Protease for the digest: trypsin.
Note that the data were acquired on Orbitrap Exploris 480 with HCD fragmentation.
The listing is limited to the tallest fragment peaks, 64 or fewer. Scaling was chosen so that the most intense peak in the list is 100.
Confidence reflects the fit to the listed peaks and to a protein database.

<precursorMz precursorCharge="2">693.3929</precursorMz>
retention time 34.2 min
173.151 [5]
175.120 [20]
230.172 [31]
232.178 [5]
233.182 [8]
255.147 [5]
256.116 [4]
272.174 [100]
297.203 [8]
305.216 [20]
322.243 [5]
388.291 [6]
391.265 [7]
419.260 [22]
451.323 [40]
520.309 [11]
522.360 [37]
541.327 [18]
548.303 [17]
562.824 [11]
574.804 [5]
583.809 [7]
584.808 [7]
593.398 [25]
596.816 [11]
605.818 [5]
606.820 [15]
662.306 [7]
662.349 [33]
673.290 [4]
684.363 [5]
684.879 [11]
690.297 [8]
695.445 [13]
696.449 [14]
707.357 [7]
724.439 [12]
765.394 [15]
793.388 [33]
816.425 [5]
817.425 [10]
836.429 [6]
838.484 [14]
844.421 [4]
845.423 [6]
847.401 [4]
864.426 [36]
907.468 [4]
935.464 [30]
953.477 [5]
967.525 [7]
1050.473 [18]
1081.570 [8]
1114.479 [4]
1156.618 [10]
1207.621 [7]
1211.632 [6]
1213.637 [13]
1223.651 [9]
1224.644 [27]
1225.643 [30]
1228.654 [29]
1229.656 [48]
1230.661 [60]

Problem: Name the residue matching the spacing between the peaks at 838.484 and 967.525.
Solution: The peaks are 129.041 apart, matching glutamate (E) with residue mass 129.043.

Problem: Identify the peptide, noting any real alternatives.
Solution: (+304.21)-NENMAAK(+304.21)
How sure: 99%

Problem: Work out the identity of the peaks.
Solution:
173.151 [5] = ?
175.120 [20] = ?
230.172 [31] = ?
232.178 [5] = ?
233.182 [8] = ?
255.147 [5] = ?
256.116 [4] = ?
272.174 [100] = ?
297.203 [8] = ?
305.216 [20] = whole tag
322.243 [5] = ?
388.291 [6] = ?
391.265 [7] = a1
419.260 [22] = b1
451.323 [40] = y1
520.309 [11] = a2
522.360 [37] = y2
541.327 [18] = ?
548.303 [17] = b2
562.824 [11] = ?
574.804 [5] = ?
583.809 [7] = ?
584.808 [7] = ?
593.398 [25] = y3
596.816 [11] = ?
605.818 [5] = ?
606.820 [15] = ?
662.306 [7] = ?
662.349 [33] = b3
673.290 [4] = ?
684.363 [5] = ?
684.879 [11] = parent-NH3²⁺
690.297 [8] = ?
695.445 [13] = ?
696.449 [14] = ?
707.357 [7] = ?
724.439 [12] = y4
765.394 [15] = a4
793.388 [33] = b4
816.425 [5] = ?
817.425 [10] = ?
836.429 [6] = a5
838.484 [14] = y5
844.421 [4] = ?
845.423 [6] = ?
847.401 [4] = b5-NH3
864.426 [36] = b5
907.468 [4] = a6
935.464 [30] = b6
953.477 [5] = ?
967.525 [7] = y6
1050.473 [18] = ?
1081.570 [8] = ?
1114.479 [4] = ?
1156.618 [10] = ?
1207.621 [7] = ?
1211.632 [6] = ?
1213.637 [13] = ?
1223.651 [9] = ?
1224.644 [27] = ?
1225.643 [30] = ?
1228.654 [29] = ?
1229.656 [48] = ?
1230.661 [60] = ?

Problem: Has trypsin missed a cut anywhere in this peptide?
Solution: No, none.